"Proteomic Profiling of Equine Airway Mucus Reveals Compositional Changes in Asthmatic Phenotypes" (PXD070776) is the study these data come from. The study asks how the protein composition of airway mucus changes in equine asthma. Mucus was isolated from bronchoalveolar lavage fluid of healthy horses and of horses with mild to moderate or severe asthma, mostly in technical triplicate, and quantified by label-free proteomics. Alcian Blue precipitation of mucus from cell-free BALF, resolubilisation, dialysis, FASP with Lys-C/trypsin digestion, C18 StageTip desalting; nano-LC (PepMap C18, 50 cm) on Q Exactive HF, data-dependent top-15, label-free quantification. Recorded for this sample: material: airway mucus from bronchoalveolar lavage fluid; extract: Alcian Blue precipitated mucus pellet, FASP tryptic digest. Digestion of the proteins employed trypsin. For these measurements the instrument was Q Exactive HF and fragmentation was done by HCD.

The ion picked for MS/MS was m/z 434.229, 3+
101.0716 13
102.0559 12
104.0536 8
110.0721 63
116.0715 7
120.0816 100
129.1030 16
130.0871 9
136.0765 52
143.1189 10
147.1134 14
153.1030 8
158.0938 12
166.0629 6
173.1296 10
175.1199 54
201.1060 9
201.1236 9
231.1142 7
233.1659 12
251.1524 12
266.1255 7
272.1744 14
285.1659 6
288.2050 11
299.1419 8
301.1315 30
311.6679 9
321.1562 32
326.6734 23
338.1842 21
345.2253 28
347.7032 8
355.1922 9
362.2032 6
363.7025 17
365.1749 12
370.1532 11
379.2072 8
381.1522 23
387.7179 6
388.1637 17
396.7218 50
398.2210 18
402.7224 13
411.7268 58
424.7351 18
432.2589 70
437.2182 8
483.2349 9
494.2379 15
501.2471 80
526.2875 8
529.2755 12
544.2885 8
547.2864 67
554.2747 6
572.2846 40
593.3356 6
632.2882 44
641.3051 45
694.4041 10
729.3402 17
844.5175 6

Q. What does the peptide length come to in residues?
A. Its length is 11 residues.

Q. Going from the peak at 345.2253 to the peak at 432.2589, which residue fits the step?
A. The gap is 87.0336, which matches serine (S), residue mass 87.0320.

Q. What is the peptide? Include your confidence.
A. FLHQDIDSGLR [99%]

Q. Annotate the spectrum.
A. imm. F = 120.0816, y4 = 432.2589, y5 = 547.2864, imm. H = 110.0721, y1 = 175.1199, b5 = 641.3051, b5 2+ = 321.1562, y3 = 345.2253, int(HQD) = 381.1522, b3 = 398.2210, int(LHQD) = 494.2379, imm. Q = 101.0716, a2 = 233.1659, y5-H2O = 529.2755, y1-NH3 = 158.0938, y2 = 288.2050